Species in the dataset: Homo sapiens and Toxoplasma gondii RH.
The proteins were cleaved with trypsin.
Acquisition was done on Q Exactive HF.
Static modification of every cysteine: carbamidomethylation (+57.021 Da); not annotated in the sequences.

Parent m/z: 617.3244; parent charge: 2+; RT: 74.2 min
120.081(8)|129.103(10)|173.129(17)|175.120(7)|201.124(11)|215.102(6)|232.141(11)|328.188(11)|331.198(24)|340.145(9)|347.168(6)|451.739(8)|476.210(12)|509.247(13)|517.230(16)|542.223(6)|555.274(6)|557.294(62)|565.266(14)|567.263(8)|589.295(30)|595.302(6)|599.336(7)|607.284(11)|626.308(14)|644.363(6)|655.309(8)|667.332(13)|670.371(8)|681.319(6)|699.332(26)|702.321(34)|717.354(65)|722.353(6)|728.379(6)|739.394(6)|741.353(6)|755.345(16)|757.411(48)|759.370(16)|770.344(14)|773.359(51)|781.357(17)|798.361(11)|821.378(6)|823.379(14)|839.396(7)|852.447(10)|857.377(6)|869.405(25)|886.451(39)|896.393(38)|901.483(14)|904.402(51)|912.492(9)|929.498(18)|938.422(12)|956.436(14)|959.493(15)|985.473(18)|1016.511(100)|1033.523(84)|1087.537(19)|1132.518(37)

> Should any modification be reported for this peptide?
Modifications to report: none.

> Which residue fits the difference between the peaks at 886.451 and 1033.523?
For a gap of 147.072, the match is phenylalanine (F), with residue mass 147.068.

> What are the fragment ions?
- 120.081: imm F
- 129.103: y1-H2O
- 173.129: a2
- 201.124: b2
- 331.198: y3
- 557.294: y5
- 739.394: y7-H2O
- 757.411: y7
- 886.451: y8
- 1033.523: y9
- 1087.537: b10

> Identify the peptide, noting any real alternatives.
TVFESIPEPSK
Confidence: 0.99

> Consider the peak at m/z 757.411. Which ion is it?
At m/z 757.411 the ion is y7, which denotes the last 7 residues (SIPEPSK), charge 1+.

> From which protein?
Uncharacterized protein (BN1205_043765, A0A0F7V0M4, Toxoplasma gondii), residues 312 to 322 (other genes whose proteins hold it: 1).

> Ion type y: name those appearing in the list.
y3, y5, y7, y8 and y9.

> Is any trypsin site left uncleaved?
Missed cleavages: none.